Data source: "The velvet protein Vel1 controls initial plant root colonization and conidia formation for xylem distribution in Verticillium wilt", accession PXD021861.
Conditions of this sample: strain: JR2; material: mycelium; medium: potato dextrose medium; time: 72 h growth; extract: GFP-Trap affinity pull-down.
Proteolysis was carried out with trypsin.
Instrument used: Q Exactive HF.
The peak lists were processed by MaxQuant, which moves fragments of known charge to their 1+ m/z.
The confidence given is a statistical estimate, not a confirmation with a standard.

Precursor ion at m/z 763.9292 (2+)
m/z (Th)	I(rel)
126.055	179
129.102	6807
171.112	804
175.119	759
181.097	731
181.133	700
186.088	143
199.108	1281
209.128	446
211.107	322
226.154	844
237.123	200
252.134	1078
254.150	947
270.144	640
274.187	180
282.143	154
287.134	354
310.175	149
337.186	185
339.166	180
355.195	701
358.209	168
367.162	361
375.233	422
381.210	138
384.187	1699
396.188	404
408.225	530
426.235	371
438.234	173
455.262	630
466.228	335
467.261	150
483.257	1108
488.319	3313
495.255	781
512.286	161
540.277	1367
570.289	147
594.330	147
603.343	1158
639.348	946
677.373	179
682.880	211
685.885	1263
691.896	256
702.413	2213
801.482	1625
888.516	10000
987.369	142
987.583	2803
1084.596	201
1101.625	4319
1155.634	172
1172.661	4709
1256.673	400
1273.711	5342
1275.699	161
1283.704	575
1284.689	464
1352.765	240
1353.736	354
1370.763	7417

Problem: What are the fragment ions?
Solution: y1 at 175.119, y2 at 274.187, y3 at 375.233, y4 at 488.319, y5 at 603.343, y6 at 702.413, y7 at 801.482, y8 at 888.516, y9 at 987.583, y10 at 1101.625, y11 at 1172.661, y12 at 1273.711, y13 at 1370.763, y13^2 at 685.885, b2 at 254.150, b3 at 355.195, b4 at 426.235, b5 at 540.277, b6 at 639.348, y3-NH3 at 358.209, y10-NH3 at 1084.596, y11-NH3 at 1155.634, y12-NH3 at 1256.673, y13-NH3 at 1353.736, y13-NH3^2 at 677.373, b3-H2O at 337.186, b4-H2O at 408.225, a1 at 129.102, a2 at 226.154, a5 at 512.286, internal PT-CO at 171.112, internal PT-H2O at 181.097, internal AN at 186.088, internal PT at 199.108, internal PTA-H2O at 252.134, internal PTA at 270.144, internal TAN at 287.134, internal PTAN at 384.187, internal PTANV at 483.257, internal PTANVS at 570.289

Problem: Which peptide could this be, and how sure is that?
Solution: (+57.02)-VPTANVSVVDLTVR, probability 0.85